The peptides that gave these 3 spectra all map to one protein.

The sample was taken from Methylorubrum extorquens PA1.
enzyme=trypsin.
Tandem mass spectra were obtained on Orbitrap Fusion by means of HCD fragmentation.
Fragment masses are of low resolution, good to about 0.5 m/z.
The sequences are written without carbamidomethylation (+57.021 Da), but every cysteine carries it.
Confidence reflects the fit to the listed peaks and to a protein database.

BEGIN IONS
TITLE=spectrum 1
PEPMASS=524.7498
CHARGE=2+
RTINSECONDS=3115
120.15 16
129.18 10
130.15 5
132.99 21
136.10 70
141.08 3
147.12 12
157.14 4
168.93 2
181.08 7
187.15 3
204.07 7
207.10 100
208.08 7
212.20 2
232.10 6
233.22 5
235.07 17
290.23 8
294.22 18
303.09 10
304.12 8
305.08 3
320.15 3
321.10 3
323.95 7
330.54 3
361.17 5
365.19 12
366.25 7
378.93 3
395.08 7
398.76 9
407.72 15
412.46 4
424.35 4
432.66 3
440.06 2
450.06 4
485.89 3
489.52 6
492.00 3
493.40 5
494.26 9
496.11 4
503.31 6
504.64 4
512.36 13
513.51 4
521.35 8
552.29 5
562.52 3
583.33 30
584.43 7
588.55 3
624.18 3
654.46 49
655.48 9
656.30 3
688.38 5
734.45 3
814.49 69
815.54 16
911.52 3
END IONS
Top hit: AYCAAFAFK 99%
Annotation:
ion	m/z
imm(F)	120.15
y1-H2O	129.18
imm(Y)	136.10
y1	147.12
a2	207.10
b2	235.07
y2	294.22
y3	365.19
b3	395.08
y7++	407.72
y4-H2O	494.26
y4	512.36
y4 isotope	513.51
y5	583.33
y5 isotope	584.43
y6	654.46
y6 isotope	655.48
y7	814.49
y7 isotope	815.54

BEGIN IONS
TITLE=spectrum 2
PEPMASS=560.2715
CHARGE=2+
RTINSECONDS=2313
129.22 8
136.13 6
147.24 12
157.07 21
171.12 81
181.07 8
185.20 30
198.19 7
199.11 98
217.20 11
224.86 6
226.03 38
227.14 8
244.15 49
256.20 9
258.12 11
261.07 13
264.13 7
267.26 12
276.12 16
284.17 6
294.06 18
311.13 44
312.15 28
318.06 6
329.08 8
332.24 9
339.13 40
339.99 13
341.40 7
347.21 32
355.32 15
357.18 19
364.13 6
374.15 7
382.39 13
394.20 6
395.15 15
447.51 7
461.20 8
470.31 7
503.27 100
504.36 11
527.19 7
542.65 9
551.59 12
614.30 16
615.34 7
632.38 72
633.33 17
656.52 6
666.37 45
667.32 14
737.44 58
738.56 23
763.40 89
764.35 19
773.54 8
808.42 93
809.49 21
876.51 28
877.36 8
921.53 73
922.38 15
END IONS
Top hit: ENIMEGVAEK 99%
Annotation:
ion	m/z
y1-H2O	129.22
y1	147.24
b2-H2O	226.03
b2	244.15
y2-H2O	258.12
y2	276.12
b3-H2O	339.13
y3	347.21
b3	357.18
y7++	382.39
b4-H2O	470.31
y5	503.27
y5 isotope	504.36
parent-H2O++	551.59
y6-H2O	614.30
y6	632.38
y6 isotope	633.33
y7	763.40
y7 isotope	764.35
b7	773.54
y8	876.51
y8 isotope	877.36

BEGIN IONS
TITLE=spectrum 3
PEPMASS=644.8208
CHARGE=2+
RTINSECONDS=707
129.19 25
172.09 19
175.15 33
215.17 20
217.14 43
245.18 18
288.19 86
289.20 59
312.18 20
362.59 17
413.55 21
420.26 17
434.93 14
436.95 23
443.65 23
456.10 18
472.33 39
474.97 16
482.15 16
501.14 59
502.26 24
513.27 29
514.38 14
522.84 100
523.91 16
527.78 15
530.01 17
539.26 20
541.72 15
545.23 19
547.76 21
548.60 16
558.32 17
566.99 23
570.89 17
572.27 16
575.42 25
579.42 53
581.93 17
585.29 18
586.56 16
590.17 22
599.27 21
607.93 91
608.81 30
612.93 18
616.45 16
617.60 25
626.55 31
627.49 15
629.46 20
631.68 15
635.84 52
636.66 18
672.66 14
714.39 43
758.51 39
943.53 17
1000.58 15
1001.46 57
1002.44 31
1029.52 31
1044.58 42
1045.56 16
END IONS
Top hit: MITGQEKPDGGR 99%
Annotation:
ion	m/z
y1	175.15
y2-NH3	215.17
a2	217.14
b2	245.18
y3	289.20
y9++	472.33
y5	501.14
y5 isotope	502.26
b5-H2O	513.27
y10++	522.84
y11++	579.42
y6	629.46
parent-H2O++	635.84
y7	758.51
y9	943.53
b9	1000.58
y10	1044.58
y10 isotope	1045.56

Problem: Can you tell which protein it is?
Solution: Energy-dependent translational throttle protein EttA (ettA, A0A1S1P0Y7).

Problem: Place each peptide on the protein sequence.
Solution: ENIMEGVAEK (89-98), MITGQEKPDGGR (363-374), AYCAAFAFK (421-429).

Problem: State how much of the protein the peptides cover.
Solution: Coverage = 31/550 residues = 6%.